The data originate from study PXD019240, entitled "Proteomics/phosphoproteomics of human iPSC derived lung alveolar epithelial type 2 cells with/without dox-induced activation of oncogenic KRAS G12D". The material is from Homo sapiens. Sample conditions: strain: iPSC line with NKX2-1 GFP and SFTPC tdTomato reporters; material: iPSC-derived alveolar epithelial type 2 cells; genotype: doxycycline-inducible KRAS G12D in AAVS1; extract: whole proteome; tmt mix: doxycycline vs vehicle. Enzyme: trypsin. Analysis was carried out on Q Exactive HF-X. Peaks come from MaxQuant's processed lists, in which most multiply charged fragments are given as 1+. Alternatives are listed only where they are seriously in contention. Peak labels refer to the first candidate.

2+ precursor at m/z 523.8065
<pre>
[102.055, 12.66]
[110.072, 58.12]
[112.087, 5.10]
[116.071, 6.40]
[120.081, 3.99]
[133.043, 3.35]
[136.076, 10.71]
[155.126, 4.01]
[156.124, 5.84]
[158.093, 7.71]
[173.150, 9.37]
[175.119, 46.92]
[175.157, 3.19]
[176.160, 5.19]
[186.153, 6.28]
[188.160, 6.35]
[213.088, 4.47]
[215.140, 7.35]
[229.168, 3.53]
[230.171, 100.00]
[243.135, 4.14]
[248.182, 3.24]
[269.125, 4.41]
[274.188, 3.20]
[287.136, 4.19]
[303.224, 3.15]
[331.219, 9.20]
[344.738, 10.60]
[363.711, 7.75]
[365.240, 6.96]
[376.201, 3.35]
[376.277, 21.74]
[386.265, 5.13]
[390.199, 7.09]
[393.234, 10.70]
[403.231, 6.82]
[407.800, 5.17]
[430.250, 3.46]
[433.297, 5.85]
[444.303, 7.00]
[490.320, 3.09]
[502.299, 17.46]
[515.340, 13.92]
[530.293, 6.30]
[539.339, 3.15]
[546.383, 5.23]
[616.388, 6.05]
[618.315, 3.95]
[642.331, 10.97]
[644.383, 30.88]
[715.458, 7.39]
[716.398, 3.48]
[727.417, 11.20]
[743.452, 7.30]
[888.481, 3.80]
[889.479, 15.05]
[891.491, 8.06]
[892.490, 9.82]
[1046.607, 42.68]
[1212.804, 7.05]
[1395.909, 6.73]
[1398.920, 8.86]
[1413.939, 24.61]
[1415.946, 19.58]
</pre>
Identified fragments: 102.055 [immonium E], 112.087 [immonium R-NH3], 158.093 [y1-NH3], 175.119 [y1], 230.171 [intact tag], 287.136 [y2-NH3], 303.224 [a1], 331.219 [b1], 403.231 [y3], 444.303 [b2], 515.340 [b3], 616.388 [a4], 644.383 [b4], 715.458 [a5], 716.398 [y6], 743.452 [b5], 1046.607 [prec]
Proposed sequence: [TMT6plex]-TLAEVER 95%
PTMs: a TMT 6/10/11-plex tag on the N-terminus | Formula: C42[13C]4H80N11[15N]O15 | Backbone bonds with an ion: 6 of 6 | Residues whose order the peaks leave open: none